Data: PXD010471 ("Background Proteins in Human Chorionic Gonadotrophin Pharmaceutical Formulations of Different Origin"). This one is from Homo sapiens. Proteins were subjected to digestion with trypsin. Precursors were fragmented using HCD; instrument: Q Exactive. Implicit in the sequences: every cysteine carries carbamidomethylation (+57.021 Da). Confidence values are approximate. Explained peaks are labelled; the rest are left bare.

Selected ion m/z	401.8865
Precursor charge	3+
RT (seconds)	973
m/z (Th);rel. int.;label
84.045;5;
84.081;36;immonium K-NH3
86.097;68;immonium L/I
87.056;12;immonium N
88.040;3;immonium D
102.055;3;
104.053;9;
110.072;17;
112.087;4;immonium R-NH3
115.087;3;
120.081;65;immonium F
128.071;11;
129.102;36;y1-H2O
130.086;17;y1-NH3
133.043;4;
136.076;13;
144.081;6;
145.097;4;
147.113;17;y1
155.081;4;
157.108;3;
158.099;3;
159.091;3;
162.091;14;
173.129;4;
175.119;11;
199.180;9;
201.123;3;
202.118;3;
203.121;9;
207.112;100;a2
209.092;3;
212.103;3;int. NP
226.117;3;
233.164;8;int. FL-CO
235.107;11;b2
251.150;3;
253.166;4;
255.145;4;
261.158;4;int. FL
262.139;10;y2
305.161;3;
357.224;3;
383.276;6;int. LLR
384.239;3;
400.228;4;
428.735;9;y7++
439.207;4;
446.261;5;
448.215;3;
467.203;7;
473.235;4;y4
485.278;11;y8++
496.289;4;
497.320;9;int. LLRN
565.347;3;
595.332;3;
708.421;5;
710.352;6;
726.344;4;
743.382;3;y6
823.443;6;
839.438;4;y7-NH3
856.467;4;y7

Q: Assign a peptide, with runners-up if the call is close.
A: SFLLRNPNDK
Match probability: 99%

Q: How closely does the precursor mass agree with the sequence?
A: theoretical_mz=401.8875; error=-2.6 ppm.

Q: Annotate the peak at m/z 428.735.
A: The signal at m/z 428.735 corresponds to y7++, namely the last 7 residues (LRNPNDK), charge 2+.

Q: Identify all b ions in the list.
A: b2.

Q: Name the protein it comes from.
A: Proteinase-activated receptor 1 (F2R, P25116), residues 42 to 51.